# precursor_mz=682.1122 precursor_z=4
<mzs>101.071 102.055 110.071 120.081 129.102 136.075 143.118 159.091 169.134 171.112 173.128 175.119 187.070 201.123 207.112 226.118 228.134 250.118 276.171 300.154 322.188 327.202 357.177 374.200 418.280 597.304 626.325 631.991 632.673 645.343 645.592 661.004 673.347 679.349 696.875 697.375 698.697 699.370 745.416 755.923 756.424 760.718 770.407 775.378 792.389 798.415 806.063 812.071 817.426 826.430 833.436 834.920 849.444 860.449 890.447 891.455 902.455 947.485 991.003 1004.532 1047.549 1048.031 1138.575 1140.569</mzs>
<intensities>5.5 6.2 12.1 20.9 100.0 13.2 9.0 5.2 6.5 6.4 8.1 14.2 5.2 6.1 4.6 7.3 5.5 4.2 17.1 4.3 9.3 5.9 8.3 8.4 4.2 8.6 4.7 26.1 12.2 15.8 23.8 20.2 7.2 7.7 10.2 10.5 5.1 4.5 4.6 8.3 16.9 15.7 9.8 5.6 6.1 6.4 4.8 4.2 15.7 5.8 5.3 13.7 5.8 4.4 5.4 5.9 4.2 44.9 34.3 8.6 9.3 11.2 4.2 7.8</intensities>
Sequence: FKGLGEISPQEFKAFIGEGMRLDR
How sure: 0.99
PTMs: none | Molecular formula: C123H193N33O35S | Calculated mass: 2724.4058 Da | Precursor mass error: +5.1 ppm | Explained intensity: 60% | Bond coverage: 14 of 23 | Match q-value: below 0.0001 | Species: Akkermansia muciniphila | Order not fixed by the main ion series: G5-E6, P9-Q10, K13-A14, F15-E18, M20-D23
Annotated peaks:
ion	m/z
y16++	947.485
y17++	991.003
y16+++	631.991
y23++++ 13C	645.592
Imm-F	120.081
y17+++	661.004
b2+	276.171
y23++++	645.343
y20+++	760.718
y22+++	817.426
y1+	175.119
y14++	834.920
y12++ 13C	697.375
y12++	696.875
y13++	770.407
y18++	1047.549
int(GL-CO)	143.118
y10++	597.304
y6++	374.200
int(GLGE)	357.177
int(IS-CO)	173.128
y20++	1140.569
b19+++	679.349
int(PQ)	226.118
y5-NH3+	673.347
int(GL)	171.112
y21+++	798.415
Imm-E	102.055
int(IS)	201.123
Imm-Q	101.071
int(GLG)	228.134
y15-NH3++	890.447
int(GE)	187.070
y18+++	698.697
b7+	745.416
int(LGE)	300.154

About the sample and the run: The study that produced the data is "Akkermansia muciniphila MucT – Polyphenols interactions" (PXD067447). The sample is from Akkermansia muciniphila ATCC BAA-835. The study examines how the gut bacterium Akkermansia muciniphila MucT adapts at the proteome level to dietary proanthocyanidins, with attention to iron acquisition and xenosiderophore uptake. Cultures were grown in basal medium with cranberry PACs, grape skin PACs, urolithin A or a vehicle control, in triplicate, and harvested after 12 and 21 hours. Sample conditions: strain: MucT (ATCC BAA-835); material: cells; medium: basal medium; treatment: vehicle control; time: 21 h. The digest was prepared with trypsin. The spectra come from Orbitrap Exploris 480, and fragmentation was by HCD.